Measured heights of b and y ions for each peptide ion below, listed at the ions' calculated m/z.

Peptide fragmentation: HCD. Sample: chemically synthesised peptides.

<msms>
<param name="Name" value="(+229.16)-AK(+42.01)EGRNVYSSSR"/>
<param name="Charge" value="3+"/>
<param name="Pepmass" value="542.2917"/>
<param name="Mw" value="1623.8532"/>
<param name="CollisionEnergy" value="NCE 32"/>
<mz_values>175.119 301.207 349.183 407.243 436.215 464.264 471.313 513.260 595.330 599.278 600.355 638.846 657.377 662.834 682.362 698.347 725.878 812.390</mz_values>
<intensity_values>220 30 50 190 160 70 110 1000 120 270 350 130 40 70 160 160 240 140</intensity_values>
<ann>"y1" "b1" "y3" "b5^2" "y4" "b6^2" "b2" "y9^2" "b8^2" "y5" "b3" "b9^2" "b4" "y11^2" "b10^2" "y6" "b11^2" "y7"</ann>
</msms>

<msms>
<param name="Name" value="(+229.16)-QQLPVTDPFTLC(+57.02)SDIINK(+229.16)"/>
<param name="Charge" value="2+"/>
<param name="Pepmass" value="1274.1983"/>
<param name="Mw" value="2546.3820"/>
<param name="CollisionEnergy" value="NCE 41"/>
<mz_values>358.229 376.276 486.287 490.319 599.371 603.403 696.424 716.487 795.493 831.514 918.546 1011.567 1078.576 1536.829</mz_values>
<intensity_values>620 170 1000 210 350 110 40 80 60 20 30 80 20 20</intensity_values>
<ann>"b1" "y1" "b2" "y2" "b3" "y3" "b4" "y4" "b5" "y5" "y6" "b7" "y7" "y11"</ann>
</msms>

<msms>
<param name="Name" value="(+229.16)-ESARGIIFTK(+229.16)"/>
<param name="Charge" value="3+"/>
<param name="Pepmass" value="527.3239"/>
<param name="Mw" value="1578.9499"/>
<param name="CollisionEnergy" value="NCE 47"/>
<mz_values>337.195 359.213 365.706 376.276 422.248 446.245 477.323 478.790 517.282 552.324 611.379 624.392 730.405 737.476 843.489 850.560 907.581</mz_values>
<intensity_values>326 453 211 1000 158 484 863 74 400 63 53 653 32 189 42 32 42</intensity_values>
<ann>"b4^2" "b1" "b5^2" "y1" "b6^2" "b2" "y2" "b7^2" "b3" "b8^2" "y9^2" "y3" "b5" "y4" "b6" "y5" "y6"</ann>
</msms>

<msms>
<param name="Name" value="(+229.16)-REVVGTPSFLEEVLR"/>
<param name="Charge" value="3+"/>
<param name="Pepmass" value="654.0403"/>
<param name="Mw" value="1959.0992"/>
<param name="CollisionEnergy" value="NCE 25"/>
<mz_values>175.119 193.639 258.161 258.661 288.203 307.695 357.229 379.724 385.740 387.271 436.264 453.258 484.790 516.314 528.306 545.301 595.824 601.840 645.357 658.382 713.451 722.904 723.404 758.441 770.472 787.425 787.925 836.959 871.520 893.501 905.509 992.541 1055.605 1089.594 1202.673 1247.663</mz_values>
<intensity_values>390 30 160 30 80 80 140 20 120 260 920 30 60 320 340 1000 50 440 430 340 50 360 290 320 60 500 350 250 420 220 220 250 50 510 30 60</intensity_values>
<ann>"y1" "b1^2" "b2^2" "y4^2" "y2" "b3^2" "b4^2" "y6^2" "b5^2" "y3" "b6^2" "y7^2" "b7^2" "y4" "b8^2" "y9^2" "y10^2" "b9^2" "y5" "b10^2" "b4" "b11^2" "y13^2" "y6" "b5" "b12^2" "y14^2" "b13^2" "b6" "b14^2" "y7" "y8" "b8" "y9" "b9" "y11"</ann>
</msms>

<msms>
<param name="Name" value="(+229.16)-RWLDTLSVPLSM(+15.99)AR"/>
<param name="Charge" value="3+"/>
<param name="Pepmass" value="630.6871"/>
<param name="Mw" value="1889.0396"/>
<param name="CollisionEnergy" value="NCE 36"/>
<mz_values>175.119 193.639 246.156 286.679 343.221 345.684 386.271 400.734 451.258 480.223 507.800 551.316 572.351 593.308 600.851 649.377 685.435 690.360 705.919 749.435 789.429 800.462 858.471 876.461 901.509 989.545 1014.593 1090.593 1101.625 1200.694</mz_values>
<intensity_values>122 22 44 33 33 211 33 1000 200 111 222 667 22 89 300 44 11 467 56 33 33 100 11 78 56 11 56 44 211 122</intensity_values>
<ann>"y1" "b1^2" "y2" "b2^2" "b3^2" "y6^2" "b1" "b4^2" "b5^2" "y4" "b6^2" "b7^2" "b2" "y5" "b8^2" "b9^2" "b3" "y6" "b10^2" "b11^2" "y7" "b4" "b13^2" "y8" "b5" "y9" "b6" "y10" "b7" "b8"</ann>
</msms>

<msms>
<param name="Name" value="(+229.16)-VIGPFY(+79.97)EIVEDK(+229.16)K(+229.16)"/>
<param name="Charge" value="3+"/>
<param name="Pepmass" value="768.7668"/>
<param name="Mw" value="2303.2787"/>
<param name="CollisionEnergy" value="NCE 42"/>
<mz_values>329.239 367.270 376.276 424.784 442.323 489.305 499.344 538.839 595.381 659.903 733.534 743.465 848.561 903.478 931.989 977.603 986.495 1076.672 1115.538 1189.756 1228.622 1318.798</mz_values>
<intensity_values>1000 430 390 90 470 150 370 130 80 40 220 220 80 30 50 110 50 150 90 40 40 40</intensity_values>
<ann>"b1" "y2^2" "y1" "y3^2" "b2" "y4^2" "b3" "y5^2" "y6^2" "y7^2" "y2" "b5" "y3" "y10^2" "y11^2" "y4" "b6" "y5" "b7" "y6" "b8" "y7"</ann>
</msms>

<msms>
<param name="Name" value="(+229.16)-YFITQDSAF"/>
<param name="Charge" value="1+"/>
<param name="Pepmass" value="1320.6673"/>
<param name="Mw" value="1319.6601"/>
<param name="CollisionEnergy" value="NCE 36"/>
<mz_values>393.234 540.302 653.386 754.434 882.492 997.519 1084.551</mz_values>
<intensity_values>820 1000 340 130 50 200 40</intensity_values>
<ann>"b1" "b2" "b3" "b4" "b5" "b6" "b7"</ann>
</msms>

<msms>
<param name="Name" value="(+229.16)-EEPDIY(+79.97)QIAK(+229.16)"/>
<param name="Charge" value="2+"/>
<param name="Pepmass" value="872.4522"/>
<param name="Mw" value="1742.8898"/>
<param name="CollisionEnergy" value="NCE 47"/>
<mz_values>359.213 376.276 447.313 488.255 560.397 585.308 688.456 700.335 813.419 931.485 1056.449</mz_values>
<intensity_values>1000 580 440 690 150 40 60 1000 160 30 40</intensity_values>
<ann>"b1" "y1" "y2" "b2" "y3" "b3" "y4" "b4" "b5" "y5" "b6"</ann>
</msms>

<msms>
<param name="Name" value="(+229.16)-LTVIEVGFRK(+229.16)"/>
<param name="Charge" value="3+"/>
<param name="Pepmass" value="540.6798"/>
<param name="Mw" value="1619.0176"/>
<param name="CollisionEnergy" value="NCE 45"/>
<mz_values>343.254 368.737 376.276 418.271 444.302 482.793 532.377 539.335 543.370 588.869 639.393 656.454 736.467 785.497 835.535 884.565 964.578 1077.662 1088.655 1176.730 1277.778</mz_values>
<intensity_values>410 40 670 380 730 30 30 60 1000 70 160 450 120 450 120 50 160 200 40 70 90</intensity_values>
<ann>"b1" "y4^2" "y1" "y5^2" "b2" "y6^2" "y2" "y7^2" "b3" "y8^2" "y9^2" "b4" "y4" "b5" "y5" "b6" "y6" "y7" "b8" "y8" "y9"</ann>
</msms>

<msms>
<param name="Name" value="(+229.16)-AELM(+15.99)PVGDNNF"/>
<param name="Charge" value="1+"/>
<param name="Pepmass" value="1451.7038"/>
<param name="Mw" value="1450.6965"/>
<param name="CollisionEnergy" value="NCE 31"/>
<mz_values>301.207 430.250 543.334 566.221 690.369 762.342 787.422 886.491 943.512 1058.539 1172.582 1286.625</mz_values>
<intensity_values>160 690 1000 40 670 540 70 200 40 160 50 60</intensity_values>
<ann>"b1" "b2" "b3" "y5" "b4" "y7" "b5" "b6" "b7" "b8" "b9" "b10"</ann>
</msms>

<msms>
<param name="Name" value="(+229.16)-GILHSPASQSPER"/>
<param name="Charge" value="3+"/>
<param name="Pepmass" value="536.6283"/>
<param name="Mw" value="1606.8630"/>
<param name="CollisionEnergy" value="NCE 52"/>
<mz_values>175.119 287.192 325.713 369.229 400.276 401.214 417.755 488.246 513.360 616.305 650.419 703.337 774.374 871.427 958.459</mz_values>
<intensity_values>240 480 40 30 1000 80 10 80 680 30 30 100 90 60 10</intensity_values>
<ann>"y1" "b1" "b4^2" "b5^2" "b2" "y3" "b6^2" "y4" "b3" "y5" "b4" "y6" "y7" "y8" "y9"</ann>
</msms>

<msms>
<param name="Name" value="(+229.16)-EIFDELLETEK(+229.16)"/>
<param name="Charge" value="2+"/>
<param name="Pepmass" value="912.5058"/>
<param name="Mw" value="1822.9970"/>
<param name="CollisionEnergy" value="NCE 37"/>
<mz_values>359.213 376.276 472.297 505.318 606.366 619.365 733.403 734.392 735.409 848.493 863.435 961.577 976.519 1089.603 1090.619 1205.646 1218.646 1319.693 1352.715 1448.736 1465.799</mz_values>
<intensity_values>1000 540 480 210 440 190 30 730 400 240 510 140 360 190 250 90 150 40 120 40 70</intensity_values>
<ann>"b1" "y1" "b2" "y2" "y3" "b3" "y10^2" "b4" "y4" "y5" "b5" "y6" "b6" "b7" "y7" "y8" "b8" "b9" "y9" "b10" "y10"</ann>
</msms>

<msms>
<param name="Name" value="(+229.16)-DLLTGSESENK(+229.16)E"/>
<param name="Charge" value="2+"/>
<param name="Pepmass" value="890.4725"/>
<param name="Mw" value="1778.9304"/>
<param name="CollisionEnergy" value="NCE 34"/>
<mz_values>345.197 458.281 505.318 571.365 619.361 672.413 729.434 748.404 816.466 816.946 835.436 945.509 964.478 1032.541 1051.510 1108.532 1161.584 1209.580 1275.627 1322.664 1435.748</mz_values>
<intensity_values>1000 480 140 330 170 140 70 60 70 50 130 90 40 50 50 150 40 160 30 70 90</intensity_values>
<ann>"b1" "b2" "y2" "b3" "y3" "b4" "b5" "y4" "b6" "b11^2" "y5" "b7" "y6" "b8" "y7" "y8" "b9" "y9" "b10" "y10" "y11"</ann>
</msms>

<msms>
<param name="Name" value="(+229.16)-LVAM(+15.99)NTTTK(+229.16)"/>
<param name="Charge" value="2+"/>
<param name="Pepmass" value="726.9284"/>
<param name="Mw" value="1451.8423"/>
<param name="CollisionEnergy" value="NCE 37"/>
<mz_values>343.254 376.276 442.323 477.323 513.360 578.371 660.395 679.419 774.438 793.462 940.497 976.534 1011.534 1110.603</mz_values>
<intensity_values>1000 540 790 260 480 250 130 200 40 310 40 40 90 80</intensity_values>
<ann>"b1" "y1" "b2" "y2" "b3" "y3" "b4" "y4" "b5" "y5" "y6" "b7" "y7" "y8"</ann>
</msms>